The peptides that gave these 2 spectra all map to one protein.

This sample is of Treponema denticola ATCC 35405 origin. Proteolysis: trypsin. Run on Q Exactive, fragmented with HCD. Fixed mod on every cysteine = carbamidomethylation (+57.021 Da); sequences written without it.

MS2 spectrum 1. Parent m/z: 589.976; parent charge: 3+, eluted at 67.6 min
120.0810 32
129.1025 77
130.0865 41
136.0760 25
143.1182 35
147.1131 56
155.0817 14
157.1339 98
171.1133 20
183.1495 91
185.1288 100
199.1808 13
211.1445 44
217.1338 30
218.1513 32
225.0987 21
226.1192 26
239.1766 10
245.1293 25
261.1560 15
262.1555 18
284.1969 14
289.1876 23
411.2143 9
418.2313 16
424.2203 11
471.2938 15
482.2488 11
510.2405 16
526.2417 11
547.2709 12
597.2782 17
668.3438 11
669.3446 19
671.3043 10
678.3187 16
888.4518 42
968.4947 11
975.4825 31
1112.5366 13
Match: LAVAGPFHSPLMEEAAK
Confidence: very strong
Marked peaks: y_1 at 147.11 | y_2 at 218.15 | y_3 at 289.19 | y_4 at 418.23 | y_5 at 547.27 | y_6 at 678.32 | y_8 at 888.45 | y_9 at 975.48 | y_10 at 1112.54 | b_2 at 185.13 | b_3 at 284.20 | y_1-H2O at 129.10 | y_1-NH3 at 130.09 | a_2 at 157.13 | int(AV-CO) at 143.12 | int(GP) at 155.08 | int(AV) at 171.11 | int(PL-CO) at 183.15 | int(PL) at 211.14 | int(PF-CO) at 217.13 | int(HS) at 225.10 | int(AGP) at 226.12 | int(PF) at 245.13 | int(PLMEEA) at 671.30 | immonium F at 120.08

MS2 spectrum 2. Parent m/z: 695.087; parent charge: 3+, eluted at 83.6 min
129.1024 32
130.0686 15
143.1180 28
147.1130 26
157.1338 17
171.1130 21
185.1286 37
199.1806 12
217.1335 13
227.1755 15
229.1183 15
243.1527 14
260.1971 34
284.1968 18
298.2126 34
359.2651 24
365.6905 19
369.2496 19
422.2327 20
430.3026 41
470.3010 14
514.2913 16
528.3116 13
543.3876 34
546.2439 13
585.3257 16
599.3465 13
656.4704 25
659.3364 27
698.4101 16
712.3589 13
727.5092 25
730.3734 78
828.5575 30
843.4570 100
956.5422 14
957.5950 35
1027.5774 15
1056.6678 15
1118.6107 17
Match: SDKSQLAIIAVETAILAVLK
Confidence: very strong
Marked peaks: y_1 at 147.11 | y_2 at 260.20 | y_3 at 359.27 | y_4 at 430.30 | y_5 at 543.39 | y_6 at 656.47 | y_7 at 727.51 | y_8 at 828.56 | y_9 at 957.60 | y_10 at 1056.67 | b_6 at 659.34 | b_7 at 730.37 | b_7++ at 365.69 | b_8 at 843.46 | b_8++ at 422.23 | b_9 at 956.54 | b_10 at 1027.58 | b_10++ at 514.29 | y_1-H2O at 129.10 | y_9-H2O++ at 470.30 | b_7-H2O at 712.36 | int(AV-CO) at 143.12 | int(LA-CO) at 157.13 | int(AV) at 171.11 | int(LA) at 185.13 | int(II-CO) at 199.18 | int(II) at 227.18 | int(VE) at 229.12 | int(IAV) at 284.20 | int(LAI) at 298.21 | int(AIIA) at 369.25

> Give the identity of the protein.
Malonyl CoA-acyl carrier protein transacylase (TDE_0601, Q73Q43).

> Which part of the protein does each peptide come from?
SDKSQLAIIAVETAILAVLK (59-78), LAVAGPFHSPLMEEAAK (204-220).

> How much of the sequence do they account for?
The coverage comes to 37 of 325 residues, or 11%.